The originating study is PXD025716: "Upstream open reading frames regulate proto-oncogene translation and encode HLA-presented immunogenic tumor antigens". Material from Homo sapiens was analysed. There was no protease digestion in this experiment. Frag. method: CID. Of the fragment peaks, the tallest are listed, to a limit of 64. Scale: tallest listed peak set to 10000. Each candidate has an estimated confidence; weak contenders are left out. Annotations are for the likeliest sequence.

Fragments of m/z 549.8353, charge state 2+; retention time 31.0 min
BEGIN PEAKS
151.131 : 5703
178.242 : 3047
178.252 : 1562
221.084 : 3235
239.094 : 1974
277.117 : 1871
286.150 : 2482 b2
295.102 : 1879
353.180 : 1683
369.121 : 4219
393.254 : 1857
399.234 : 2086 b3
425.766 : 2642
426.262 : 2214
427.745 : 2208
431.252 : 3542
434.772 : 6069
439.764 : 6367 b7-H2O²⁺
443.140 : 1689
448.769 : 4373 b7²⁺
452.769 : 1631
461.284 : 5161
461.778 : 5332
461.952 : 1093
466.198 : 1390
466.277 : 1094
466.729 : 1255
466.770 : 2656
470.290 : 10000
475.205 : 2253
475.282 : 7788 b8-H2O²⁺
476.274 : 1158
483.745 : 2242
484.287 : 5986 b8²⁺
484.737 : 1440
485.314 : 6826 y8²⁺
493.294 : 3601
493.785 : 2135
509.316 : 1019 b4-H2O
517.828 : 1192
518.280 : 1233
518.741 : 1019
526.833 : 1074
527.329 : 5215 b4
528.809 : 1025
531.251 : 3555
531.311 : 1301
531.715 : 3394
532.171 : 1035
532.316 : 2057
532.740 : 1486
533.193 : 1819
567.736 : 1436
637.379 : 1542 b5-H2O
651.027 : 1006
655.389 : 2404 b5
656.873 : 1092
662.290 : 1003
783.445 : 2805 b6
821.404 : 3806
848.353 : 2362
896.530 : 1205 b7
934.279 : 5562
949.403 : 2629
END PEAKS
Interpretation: ERIKQQIAL
Confidence: 99%
Modified residues: none; Monoisotopic mass: 1097.6557 Da; Explained intensity: 28%; Bond coverage: 8 of 8; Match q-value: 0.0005; Neutral mass: 1097.656 Da